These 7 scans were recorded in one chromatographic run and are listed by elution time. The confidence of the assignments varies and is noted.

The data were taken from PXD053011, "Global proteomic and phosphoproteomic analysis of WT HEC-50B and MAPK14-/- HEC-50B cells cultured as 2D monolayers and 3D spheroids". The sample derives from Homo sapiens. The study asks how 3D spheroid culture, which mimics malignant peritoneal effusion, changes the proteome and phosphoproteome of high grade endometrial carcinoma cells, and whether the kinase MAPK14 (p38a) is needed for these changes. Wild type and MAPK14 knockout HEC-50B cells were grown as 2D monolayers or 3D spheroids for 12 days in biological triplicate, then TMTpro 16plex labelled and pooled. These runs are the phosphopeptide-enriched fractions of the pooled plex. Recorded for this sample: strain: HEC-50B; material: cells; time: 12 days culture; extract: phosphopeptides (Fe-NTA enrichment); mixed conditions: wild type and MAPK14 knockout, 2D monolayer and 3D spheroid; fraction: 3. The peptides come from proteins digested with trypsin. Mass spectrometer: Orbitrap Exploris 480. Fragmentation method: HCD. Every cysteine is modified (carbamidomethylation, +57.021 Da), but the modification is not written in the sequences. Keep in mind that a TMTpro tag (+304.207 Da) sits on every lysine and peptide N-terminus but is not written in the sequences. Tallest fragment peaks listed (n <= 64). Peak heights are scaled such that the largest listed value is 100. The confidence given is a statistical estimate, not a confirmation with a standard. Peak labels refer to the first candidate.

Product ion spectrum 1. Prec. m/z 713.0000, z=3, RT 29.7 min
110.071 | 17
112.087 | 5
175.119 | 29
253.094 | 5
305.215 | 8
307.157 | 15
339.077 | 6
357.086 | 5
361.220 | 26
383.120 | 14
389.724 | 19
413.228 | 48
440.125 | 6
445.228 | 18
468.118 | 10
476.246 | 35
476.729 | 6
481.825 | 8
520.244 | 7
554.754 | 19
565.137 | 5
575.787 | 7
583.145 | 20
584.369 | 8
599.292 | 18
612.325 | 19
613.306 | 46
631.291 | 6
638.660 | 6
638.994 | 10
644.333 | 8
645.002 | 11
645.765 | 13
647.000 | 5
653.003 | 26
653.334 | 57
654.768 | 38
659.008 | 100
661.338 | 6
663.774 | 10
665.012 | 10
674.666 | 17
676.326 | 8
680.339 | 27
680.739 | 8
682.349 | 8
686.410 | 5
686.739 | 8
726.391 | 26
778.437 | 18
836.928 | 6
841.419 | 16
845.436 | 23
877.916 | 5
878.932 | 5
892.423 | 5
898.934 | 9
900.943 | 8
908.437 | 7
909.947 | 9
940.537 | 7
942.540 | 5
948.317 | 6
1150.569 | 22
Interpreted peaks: 175.119 [y1] | 676.326 [y5] | 445.228 [y7²⁺] | 778.437 [b4] | 389.724 [b4²⁺] | 612.325 [y5-CH4SO] | 413.228 [y7-CH4SO²⁺] | 631.291 [y11-H3PO4²⁺] | 1150.569 [b8-H3PO4] | 575.787 [b8-H3PO4²⁺] | 682.349 [b10-H3PO4²⁺] | 680.339 [precursor-H3PO4³⁺] | 112.087 [immonium R-NH3] | 305.215 [intact tag]
First choice: TRTDS[Phospho]TSDGRPAWM[Oxidation]R, 0.55 / TRTDSTS[Phospho]DGRPAWM[Oxidation]R, 0.20 / TRTDST[Phospho]SDGRPAWM[Oxidation]R, 0.15
Same sequence; the site is what is uncertain.
From protein: Cytoplasmic dynein 1 heavy chain 1 (DYNC1H1, Q14204)

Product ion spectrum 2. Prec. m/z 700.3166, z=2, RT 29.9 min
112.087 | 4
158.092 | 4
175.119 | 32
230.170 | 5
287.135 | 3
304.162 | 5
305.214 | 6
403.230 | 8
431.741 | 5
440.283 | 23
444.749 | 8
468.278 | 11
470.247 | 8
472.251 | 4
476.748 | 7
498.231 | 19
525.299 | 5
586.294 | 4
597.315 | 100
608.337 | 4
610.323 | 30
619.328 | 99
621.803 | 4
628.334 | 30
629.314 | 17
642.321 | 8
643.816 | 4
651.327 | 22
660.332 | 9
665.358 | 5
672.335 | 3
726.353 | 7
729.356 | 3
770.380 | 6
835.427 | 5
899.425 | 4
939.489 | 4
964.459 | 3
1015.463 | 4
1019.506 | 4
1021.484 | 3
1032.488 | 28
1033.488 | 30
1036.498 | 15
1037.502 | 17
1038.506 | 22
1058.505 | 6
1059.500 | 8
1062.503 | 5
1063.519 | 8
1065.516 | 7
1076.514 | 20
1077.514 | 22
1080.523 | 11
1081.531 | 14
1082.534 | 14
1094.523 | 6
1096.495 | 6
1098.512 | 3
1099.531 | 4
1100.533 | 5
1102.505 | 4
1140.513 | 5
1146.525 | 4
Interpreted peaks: 175.119 [y1] | 304.162 [y2] | 403.230 [y3] | 468.278 [b1] | 525.299 [b2] | 672.335 [b3] | 729.356 [b4] | 158.092 [y1-NH3] | 287.135 [y2-NH3] | 472.251 [y4-H3PO4] | 608.337 [b3-CH4SO] | 665.358 [b4-CH4SO] | 899.425 [b6-H3PO4] | 440.283 [a1] | 651.327 [precursor-H3PO4²⁺] | 112.087 [immonium R-NH3] | 305.214 [intact tag]
First choice: YGM[Oxidation]GTS[Phospho]VER, 0.90 / YGM[Oxidation]GT[Phospho]SVER, 0.10
Same sequence; the site is what is uncertain.
Explained intensity: 18%; Bond coverage: 7 of 8; From protein: Pyruvate dehydrogenase E1 component subunit alpha, somatic form, mitochondrial (PDHA1, P08559); Order not shown by the fragments: T5-S6

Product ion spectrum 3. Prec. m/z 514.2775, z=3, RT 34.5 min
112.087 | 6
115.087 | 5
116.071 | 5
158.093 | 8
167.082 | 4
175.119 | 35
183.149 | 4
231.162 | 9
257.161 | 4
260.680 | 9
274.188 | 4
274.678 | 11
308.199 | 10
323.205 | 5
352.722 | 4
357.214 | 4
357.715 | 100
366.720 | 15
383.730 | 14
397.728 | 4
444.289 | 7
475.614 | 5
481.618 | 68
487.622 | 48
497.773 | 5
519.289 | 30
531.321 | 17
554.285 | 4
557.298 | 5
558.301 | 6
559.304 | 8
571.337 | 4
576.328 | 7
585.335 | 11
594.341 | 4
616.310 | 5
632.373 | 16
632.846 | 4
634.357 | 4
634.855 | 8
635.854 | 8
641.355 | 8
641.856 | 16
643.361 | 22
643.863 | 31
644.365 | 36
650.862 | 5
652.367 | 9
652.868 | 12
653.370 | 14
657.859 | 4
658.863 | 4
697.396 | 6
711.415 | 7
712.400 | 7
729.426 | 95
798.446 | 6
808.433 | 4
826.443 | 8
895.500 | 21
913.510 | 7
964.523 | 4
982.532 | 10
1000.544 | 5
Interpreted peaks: 175.119 [y1] | 274.188 [y2] | 519.289 [y5] | 632.373 [y6] | 729.426 [y7] | 231.162 [b1²⁺] | 274.678 [b2²⁺] | 323.205 [b3²⁺] | 158.093 [y1-NH3] | 257.161 [y2-NH3] | 711.415 [y7-H2O] | 712.400 [y7-NH3] | 798.446 [y8-H3PO4] | 895.500 [y9-H3PO4] | 982.532 [y10-H3PO4] | 531.321 [b2-NH3] | 357.715 [b4-H3PO4²⁺] | 585.335 [b9-H3PO4²⁺] | 481.618 [precursor-H3PO4³⁺] | 112.087 [immonium R-NH3]
First choice: RSPS[Phospho]PLGTSVR, 0.99
Explained intensity: 54%; Bond coverage: 8 of 10; From protein: Pleckstrin homology-like domain family B member 2 (PHLDB2, Q86SQ0); Order not shown by the fragments: G7-S9

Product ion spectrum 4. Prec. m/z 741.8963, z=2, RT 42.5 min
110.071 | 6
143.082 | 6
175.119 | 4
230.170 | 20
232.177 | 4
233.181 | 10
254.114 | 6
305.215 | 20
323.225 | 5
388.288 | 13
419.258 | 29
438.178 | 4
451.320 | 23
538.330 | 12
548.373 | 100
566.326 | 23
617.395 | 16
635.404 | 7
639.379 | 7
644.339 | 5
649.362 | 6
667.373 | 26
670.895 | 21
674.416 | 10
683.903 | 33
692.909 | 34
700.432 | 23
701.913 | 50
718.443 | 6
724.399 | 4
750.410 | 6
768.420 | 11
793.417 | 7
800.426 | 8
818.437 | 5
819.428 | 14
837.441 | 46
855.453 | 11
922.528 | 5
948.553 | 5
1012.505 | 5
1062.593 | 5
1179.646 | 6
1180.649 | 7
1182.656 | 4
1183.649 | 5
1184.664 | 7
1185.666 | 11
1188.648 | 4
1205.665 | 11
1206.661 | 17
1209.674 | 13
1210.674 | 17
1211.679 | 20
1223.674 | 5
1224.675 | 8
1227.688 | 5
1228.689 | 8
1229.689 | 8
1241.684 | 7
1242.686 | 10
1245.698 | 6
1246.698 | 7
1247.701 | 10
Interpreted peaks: 451.320 [y1] | 548.373 [y2] | 419.258 [b1] | 566.326 [b2] | 667.373 [b3] | 768.420 [b4] | 617.395 [y3-H3PO4] | 718.443 [y4-H3PO4] | 649.362 [b3-H2O] | 750.410 [b4-H2O] | 837.441 [b5-H3PO4] | 538.330 [a2] | 639.379 [a3] | 692.909 [precursor-H3PO4²⁺] | 305.215 [intact tag]
First choice: NFTTS[Phospho]PK, 0.95 / NFTT[Phospho]SPK, 0.05
Same sequence; the site is what is uncertain.
Explained intensity: 43%; Bond coverage: 6 of 6; From protein: Ubiquitin carboxyl-terminal hydrolase 4 (USP4, Q13107); Order not shown by the fragments: none

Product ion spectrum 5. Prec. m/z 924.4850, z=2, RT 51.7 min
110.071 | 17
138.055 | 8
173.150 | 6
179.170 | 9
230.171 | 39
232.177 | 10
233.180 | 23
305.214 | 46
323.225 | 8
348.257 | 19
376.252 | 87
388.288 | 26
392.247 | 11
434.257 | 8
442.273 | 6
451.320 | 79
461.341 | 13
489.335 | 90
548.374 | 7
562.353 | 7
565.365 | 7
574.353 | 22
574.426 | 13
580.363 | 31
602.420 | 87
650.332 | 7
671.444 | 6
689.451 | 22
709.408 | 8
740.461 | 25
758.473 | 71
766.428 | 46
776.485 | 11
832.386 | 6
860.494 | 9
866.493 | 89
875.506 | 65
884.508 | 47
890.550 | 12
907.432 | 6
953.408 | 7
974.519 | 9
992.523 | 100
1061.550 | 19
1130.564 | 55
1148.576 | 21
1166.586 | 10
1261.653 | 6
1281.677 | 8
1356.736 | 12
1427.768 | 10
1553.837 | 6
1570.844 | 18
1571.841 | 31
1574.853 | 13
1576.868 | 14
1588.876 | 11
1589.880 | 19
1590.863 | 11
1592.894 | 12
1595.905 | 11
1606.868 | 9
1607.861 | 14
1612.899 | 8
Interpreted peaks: 451.320 [y1] | 580.363 [y2] | 709.408 [y3] | 766.428 [y4] | 992.523 [y6] | 376.252 [b1] | 489.335 [b2] | 602.420 [b3] | 689.451 [b4] | 562.353 [y2-H2O] | 974.519 [y6-H2O] | 1061.550 [y7-H3PO4] | 1148.576 [y8-H3PO4] | 1261.653 [y9-H3PO4] | 671.444 [b4-H2O] | 758.473 [b5-H3PO4] | 348.257 [a1] | 461.341 [a2] | 574.426 [a3] | 875.506 [precursor-H3PO4²⁺] | 305.214 [intact tag]
First choice: ALLSS[Phospho]PEGEEK, 0.99
Explained intensity: 55%; Bond coverage: 9 of 10; From protein: E3 ubiquitin-protein ligase MYCBP2 (MYCBP2, O75592); Order not shown by the fragments: P6-E7

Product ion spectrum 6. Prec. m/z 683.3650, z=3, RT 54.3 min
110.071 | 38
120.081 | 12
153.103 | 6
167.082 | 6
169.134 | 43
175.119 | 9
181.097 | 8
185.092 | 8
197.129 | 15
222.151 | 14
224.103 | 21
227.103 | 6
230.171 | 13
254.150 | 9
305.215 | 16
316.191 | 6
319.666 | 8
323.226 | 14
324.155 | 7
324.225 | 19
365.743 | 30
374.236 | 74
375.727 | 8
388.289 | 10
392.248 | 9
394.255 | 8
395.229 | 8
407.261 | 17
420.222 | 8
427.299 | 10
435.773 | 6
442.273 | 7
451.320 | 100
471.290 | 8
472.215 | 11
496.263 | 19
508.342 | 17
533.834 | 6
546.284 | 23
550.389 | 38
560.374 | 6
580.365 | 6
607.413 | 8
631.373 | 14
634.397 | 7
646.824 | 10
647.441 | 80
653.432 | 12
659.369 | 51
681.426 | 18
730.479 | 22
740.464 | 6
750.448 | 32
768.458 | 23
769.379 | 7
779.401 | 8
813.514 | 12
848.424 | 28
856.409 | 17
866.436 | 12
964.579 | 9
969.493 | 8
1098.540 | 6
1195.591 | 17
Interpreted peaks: 451.320 [y1] | 550.389 [y2] | 647.441 [y3] | 324.225 [y3²⁺] | 472.215 [b1] | 779.401 [b4] | 866.436 [b5] | 730.479 [y4-H3PO4] | 365.743 [y4-H3PO4²⁺] | 969.493 [y6-NH3] | 471.290 [b2-H3PO4] | 681.426 [b4-H3PO4] | 768.458 [b5-H3PO4] | 848.424 [b5-H2O] | 964.579 [b7-H3PO4] | 254.150 [PVG internal] | 395.229 [PPLS internal] | 305.215 [intact tag]
First choice: S[Phospho]PPLSPVGTT[Phospho]PVK, 0.98
Explained intensity: 40%; Bond coverage: 6 of 12; From protein: Ashwin (C2orf49, Q9BVC5); Order not shown by the fragments: P2-L4, P6-T10

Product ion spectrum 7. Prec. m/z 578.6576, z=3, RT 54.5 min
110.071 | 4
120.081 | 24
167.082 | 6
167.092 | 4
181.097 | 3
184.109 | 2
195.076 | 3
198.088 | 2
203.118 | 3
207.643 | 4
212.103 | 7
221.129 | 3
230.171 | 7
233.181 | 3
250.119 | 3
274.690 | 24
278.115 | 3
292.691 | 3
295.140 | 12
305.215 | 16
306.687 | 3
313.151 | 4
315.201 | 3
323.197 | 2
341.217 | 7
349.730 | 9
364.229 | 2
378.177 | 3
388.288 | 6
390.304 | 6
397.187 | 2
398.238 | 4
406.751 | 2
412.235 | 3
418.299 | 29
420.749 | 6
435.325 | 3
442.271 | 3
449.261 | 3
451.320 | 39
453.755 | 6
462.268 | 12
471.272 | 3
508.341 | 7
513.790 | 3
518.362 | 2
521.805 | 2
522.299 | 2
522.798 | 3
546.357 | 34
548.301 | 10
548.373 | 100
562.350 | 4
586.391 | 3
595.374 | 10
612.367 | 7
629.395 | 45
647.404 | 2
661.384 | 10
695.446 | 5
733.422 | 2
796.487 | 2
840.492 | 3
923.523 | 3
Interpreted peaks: 451.320 [y1] | 548.373 [y2] | 274.690 [y2²⁺] | 695.446 [y3] | 796.487 [y4] | 418.299 [b1] | 546.357 [b2] | 629.395 [b3-H3PO4] | 840.492 [b5-H3PO4] | 390.304 [a1] | 518.362 [a2] | 184.109 [PN-CO internal] | 212.103 [PN internal] | 295.140 [PNT-H2O internal] | 313.151 [PNT internal] | 120.081 [immonium F] | 305.215 [intact tag]
First choice: LQT[Phospho]PNTFPK, 0.95
Explained intensity: 64%; Bond coverage: 6 of 8; From protein: Nucleolar and coiled-body phosphoprotein 1 (NOLC1, Q14978); Order not shown by the fragments: T3-N5